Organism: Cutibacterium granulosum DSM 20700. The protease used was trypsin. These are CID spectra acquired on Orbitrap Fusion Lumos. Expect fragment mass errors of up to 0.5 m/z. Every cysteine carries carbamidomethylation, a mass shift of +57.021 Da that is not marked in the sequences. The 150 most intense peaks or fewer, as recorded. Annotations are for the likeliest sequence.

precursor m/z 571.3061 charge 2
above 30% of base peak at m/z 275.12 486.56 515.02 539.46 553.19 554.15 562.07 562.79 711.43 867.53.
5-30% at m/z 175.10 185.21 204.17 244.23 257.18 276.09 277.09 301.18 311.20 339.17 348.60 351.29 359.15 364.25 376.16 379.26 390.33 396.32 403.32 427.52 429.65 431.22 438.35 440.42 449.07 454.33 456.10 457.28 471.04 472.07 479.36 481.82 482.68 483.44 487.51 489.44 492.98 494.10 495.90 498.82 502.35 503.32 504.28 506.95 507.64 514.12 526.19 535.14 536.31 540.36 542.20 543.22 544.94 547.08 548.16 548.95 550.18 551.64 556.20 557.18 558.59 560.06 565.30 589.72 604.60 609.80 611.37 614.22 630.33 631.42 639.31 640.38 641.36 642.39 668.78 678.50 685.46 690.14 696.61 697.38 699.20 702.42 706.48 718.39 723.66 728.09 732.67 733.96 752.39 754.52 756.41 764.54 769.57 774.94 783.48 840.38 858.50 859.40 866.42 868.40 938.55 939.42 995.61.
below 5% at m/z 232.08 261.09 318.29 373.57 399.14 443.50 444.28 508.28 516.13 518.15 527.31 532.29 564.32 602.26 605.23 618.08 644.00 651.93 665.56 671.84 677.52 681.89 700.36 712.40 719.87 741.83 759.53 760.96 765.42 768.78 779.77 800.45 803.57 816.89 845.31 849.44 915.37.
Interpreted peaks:
| m/z | ion |
|---|---|
| 204.17 | y2+ |
| 275.12 | y3+ |
| 390.33 | y4+ |
| 403.32 | a4+ |
| 431.22 | b4+ |
| 486.56 | y9++ |
| 502.35 | b5+ |
| 503.32 | y5+ |
| 515.02 | y10++ |
| 562.07 | p-H2O++ |
| 639.31 | b6+ |
| 640.38 | y6+ |
| 641.36 | y6+ M+1 |
| 711.43 | y7+ |
| 712.40 | y7+ M+1 |
| 752.39 | b7+ |
| 849.44 | b8-H2O+ |
| 858.50 | y8+ |
| 859.40 | y8+ M+1 |
| 867.53 | b8+ |
| 868.40 | b8+ M+1 |
| 938.55 | b9+ |
| 939.42 | b9+ M+1 |
| 995.61 | b10+ |
Ranked matches:
  IGIM[Oxidation]AHIDAGK (prob. 99%)
Modified residues: oxidation on M4
Formula: C49H84N14O15S
Monoisotopic mass: 1140.5961 Da
Bonds covered: 10 of 10
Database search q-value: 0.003
Observed mass: 1140.598 Da
Cleavage: one end was not made by the enzyme
Residues the ladder does not order: none